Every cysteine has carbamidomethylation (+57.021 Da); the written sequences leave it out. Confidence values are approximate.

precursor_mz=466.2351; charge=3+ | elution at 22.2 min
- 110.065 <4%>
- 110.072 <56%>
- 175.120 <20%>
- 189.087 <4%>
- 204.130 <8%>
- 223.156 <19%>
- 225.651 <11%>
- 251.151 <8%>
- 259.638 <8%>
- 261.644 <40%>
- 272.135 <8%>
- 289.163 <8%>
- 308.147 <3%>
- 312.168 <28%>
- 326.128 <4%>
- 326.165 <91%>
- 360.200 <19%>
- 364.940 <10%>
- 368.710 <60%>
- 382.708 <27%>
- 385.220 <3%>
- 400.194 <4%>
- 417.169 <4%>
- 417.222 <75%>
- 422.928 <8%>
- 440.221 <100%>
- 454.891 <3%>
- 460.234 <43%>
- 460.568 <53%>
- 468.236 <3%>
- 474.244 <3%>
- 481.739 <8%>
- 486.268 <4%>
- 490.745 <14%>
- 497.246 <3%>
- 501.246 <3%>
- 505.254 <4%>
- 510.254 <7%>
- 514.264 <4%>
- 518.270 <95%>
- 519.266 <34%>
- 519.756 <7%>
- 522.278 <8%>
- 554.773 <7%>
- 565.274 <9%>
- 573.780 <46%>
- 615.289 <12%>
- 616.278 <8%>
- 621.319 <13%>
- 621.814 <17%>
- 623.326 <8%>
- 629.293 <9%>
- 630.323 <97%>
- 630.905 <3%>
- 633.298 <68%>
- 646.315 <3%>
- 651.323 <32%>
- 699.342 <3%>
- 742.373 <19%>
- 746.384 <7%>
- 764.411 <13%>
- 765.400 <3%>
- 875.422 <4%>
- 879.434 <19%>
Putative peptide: HIRDEIDTGANR (prob. 99%)
PTMs: none
Calculated monoisotopic mass: 1395.6855 Da
Precursor error: -1.4 ppm
Backbone bonds with an ion: 11 of 11
Organism: Homo sapiens
Order not shown by the fragments: none
Ion assignments:
- 110.065 <4%> <unassigned>
- 110.072 <56%> <H immonium>
- 175.120 <20%> <y_1>
- 189.087 <4%> <unassigned>
- 204.130 <8%> <b_3^2>
- 223.156 <19%> <a_2>
- 225.651 <11%> <unassigned>
- 251.151 <8%> <b_2>
- 259.638 <8%> <y_5^2>
- 261.644 <40%> <b_4^2>
- 272.135 <8%> <y_2-NH3>
- 289.163 <8%> <y_2>
- 308.147 <3%> <y_6-H2O^2>
- 312.168 <28%> <unassigned>
- 326.128 <4%> <unassigned>
- 326.165 <91%> <b_5^2>
- 360.200 <19%> <y_3>
- 364.940 <10%> <unassigned>
- 368.710 <60%> <unassigned>
- 382.708 <27%> <b_6^2>
- 385.220 <3%> <internal IRD>
- 400.194 <4%> <y_4-NH3>
- 417.169 <4%> <unassigned>
- 417.222 <75%> <y_4>
- 422.928 <8%> <unassigned>
- 440.221 <100%> <b_7^2>
- 454.891 <3%> <unassigned>
- 460.234 <43%> <parent-H2O^3>
- 460.568 <53%> <parent-H2O^3 M+1>
- 468.236 <3%> <unassigned>
- 474.244 <3%> <unassigned>
- 481.739 <8%> <b_8-H2O^2>
- 486.268 <4%> <unassigned>
- 490.745 <14%> <b_8^2>
- 497.246 <3%> <unassigned>
- 501.246 <3%> <y_5-NH3>
- 505.254 <4%> <b_4-NH3>
- 510.254 <7%> <b_9-H2O^2>
- 514.264 <4%> <internal IRDE>
- 518.270 <95%> <y_5>
- 519.266 <34%> <unassigned>
- 519.756 <7%> <unassigned>
- 522.278 <8%> <b_4>
- 554.773 <7%> <b_10^2>
- 565.274 <9%> <unassigned>
- 573.780 <46%> <y_10^2>
- 615.289 <12%> <y_6-H2O>
- 616.278 <8%> <unassigned>
- 621.319 <13%> <y_11-H2O^2>
- 621.814 <17%> <y_11-NH3^2>
- 623.326 <8%> <a_5>
- 629.293 <9%> <unassigned>
- 630.323 <97%> <y_11^2>
- 630.905 <3%> <unassigned>
- 633.298 <68%> <y_6>
- 646.315 <3%> <unassigned>
- 651.323 <32%> <b_5>
- 699.342 <3%> <unassigned>
- 742.373 <19%> <unassigned>
- 746.384 <7%> <y_7>
- 764.411 <13%> <b_6>
- 765.400 <3%> <unassigned>
- 875.422 <4%> <y_8>
- 879.434 <19%> <b_7>

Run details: The sample is from Homo sapiens. These are HCD spectra.